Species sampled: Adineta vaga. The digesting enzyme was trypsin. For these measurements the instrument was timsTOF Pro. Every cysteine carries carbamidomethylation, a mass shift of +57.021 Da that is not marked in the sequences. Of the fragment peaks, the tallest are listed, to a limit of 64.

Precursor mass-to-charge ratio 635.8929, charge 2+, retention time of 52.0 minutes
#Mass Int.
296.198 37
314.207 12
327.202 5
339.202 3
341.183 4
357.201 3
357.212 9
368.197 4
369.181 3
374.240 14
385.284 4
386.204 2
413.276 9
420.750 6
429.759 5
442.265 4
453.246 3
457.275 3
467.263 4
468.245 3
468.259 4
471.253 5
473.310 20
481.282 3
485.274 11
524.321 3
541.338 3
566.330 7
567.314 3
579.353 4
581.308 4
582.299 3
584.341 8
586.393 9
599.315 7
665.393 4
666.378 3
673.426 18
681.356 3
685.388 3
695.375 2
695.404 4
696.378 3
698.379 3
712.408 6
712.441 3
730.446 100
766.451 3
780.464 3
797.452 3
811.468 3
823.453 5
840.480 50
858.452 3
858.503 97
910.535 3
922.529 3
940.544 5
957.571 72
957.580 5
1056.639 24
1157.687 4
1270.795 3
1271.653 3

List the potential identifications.
LTVVQGSIVNIK
Reliability: 0.99

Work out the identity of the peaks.
730.446	y7+
858.503	y8+
957.571	y9+
296.198	b3-H2O+
1056.639	y10+
473.310	y4+
673.426	y6+
374.240	y3+
314.207	b3+
586.393	y5+
357.212	y3-NH3+
413.276	b4+
420.750	y8-H2O++
327.202	internal VVQ
940.544	y9-NH3+
429.759	y8++
385.284	a4+
1157.687	y11+
579.353	y11++
685.388	b7+
541.338	b5+
780.464	b8-H2O+
712.441	y7-H2O+
386.204	internal QGSI

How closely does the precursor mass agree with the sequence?
Calculated m/z 635.8901 implies an error of +4.4 ppm.

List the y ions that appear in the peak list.
y3, y4, y5, y6, y7, y8, y9, y10 and y11.

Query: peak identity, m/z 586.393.
m/z 586.393 is due to y5+, that is, the last 5 residues (IVNIK), charge 1+.

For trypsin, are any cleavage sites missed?
Zero.